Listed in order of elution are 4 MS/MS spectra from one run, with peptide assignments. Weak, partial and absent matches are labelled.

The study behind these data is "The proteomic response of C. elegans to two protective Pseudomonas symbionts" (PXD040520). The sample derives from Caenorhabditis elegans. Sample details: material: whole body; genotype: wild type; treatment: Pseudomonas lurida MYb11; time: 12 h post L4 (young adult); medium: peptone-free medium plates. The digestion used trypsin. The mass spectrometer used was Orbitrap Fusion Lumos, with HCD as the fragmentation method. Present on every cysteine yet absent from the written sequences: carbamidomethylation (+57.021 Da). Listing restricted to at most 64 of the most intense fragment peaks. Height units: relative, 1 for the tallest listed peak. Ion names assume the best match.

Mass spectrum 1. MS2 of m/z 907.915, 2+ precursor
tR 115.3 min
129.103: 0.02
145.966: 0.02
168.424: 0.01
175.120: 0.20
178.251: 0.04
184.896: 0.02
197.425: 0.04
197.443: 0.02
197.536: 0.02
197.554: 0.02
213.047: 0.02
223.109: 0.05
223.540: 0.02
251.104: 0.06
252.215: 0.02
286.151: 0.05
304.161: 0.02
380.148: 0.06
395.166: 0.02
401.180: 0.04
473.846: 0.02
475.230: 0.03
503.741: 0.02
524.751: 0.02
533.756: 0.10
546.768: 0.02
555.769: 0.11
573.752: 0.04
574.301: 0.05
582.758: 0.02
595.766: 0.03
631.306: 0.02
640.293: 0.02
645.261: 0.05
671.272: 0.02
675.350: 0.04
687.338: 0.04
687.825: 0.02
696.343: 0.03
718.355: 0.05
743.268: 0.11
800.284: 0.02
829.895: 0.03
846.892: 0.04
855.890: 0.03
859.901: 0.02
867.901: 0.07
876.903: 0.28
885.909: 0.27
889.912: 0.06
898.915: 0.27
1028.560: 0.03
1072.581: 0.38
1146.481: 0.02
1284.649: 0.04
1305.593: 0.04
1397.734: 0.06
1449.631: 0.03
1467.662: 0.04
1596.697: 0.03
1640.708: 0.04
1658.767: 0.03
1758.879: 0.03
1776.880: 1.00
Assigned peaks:
ion	m/z
y1	175.120
y2	304.161
y4	475.230
y5	574.301
y6	675.350
y10	1072.581
y12	1284.649
y13	1397.734
b2	251.104
b6	743.268
b7	800.284
b15	1640.708
y2-H2O	286.151
y3-NH3	401.180
y15-NH3^2	855.890
a2	223.109
parent-H2O^2	898.915
Best match: SYELPDGQVITVGNER with a calcium ion in place of two protons (+37.947 Da) (unlocalised) (90%)

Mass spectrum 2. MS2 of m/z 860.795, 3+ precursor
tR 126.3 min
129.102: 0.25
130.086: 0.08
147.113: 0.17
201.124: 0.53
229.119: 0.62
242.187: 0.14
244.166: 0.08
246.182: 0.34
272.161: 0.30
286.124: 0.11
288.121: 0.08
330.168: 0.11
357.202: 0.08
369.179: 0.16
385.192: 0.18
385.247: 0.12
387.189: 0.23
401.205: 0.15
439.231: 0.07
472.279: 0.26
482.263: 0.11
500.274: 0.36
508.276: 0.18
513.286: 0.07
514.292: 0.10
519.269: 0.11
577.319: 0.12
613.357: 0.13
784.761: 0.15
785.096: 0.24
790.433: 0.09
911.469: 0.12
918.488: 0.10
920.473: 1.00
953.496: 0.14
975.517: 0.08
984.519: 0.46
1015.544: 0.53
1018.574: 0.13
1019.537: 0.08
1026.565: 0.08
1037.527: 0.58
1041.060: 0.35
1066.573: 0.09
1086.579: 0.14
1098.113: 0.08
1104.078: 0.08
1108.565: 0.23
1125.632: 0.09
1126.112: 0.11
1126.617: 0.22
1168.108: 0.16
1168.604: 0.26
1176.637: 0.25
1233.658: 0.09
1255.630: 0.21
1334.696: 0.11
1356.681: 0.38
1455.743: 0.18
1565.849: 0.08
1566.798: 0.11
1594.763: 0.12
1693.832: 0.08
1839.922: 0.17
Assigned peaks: none made
Best match: unknown

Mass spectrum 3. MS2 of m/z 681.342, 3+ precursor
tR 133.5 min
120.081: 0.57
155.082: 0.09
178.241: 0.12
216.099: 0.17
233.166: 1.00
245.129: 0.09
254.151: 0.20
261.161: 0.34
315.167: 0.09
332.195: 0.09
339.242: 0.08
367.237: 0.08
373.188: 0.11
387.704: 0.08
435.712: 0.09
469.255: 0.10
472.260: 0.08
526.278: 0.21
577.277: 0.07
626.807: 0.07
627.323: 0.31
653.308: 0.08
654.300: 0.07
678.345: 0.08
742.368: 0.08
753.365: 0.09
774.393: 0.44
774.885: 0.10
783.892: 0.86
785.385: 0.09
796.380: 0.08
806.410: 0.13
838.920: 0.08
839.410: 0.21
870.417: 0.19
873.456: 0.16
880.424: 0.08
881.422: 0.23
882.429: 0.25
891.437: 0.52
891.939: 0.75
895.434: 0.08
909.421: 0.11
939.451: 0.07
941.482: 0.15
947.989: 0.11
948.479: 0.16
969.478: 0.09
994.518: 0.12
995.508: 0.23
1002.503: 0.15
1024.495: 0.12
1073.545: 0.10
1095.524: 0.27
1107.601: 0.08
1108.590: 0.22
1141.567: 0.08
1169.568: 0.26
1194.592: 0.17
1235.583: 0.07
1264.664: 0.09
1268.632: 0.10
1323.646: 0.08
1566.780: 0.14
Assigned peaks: none made
Best match: no reliable match

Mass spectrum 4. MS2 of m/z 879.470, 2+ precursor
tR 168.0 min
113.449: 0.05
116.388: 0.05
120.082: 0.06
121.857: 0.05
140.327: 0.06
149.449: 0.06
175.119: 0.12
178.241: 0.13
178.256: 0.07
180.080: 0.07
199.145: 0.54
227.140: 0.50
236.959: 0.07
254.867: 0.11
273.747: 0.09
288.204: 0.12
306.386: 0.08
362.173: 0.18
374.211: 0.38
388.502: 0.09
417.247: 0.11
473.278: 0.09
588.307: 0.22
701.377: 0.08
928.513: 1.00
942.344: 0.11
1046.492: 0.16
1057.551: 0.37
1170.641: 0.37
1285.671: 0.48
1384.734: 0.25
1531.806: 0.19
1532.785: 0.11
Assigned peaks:
ion	m/z
y1	175.119
y2	288.204
y3	417.247
y8	928.513
y9	1057.551
y10	1170.641
y11	1285.671
y12	1384.734
y13	1531.806
b2	227.140
b3	374.211
b4	473.278
b5	588.307
a2	199.145
int FVD	362.173
F immonium	120.082
Best match: (+26)-SIFVDLEPTVVDEIR (80%)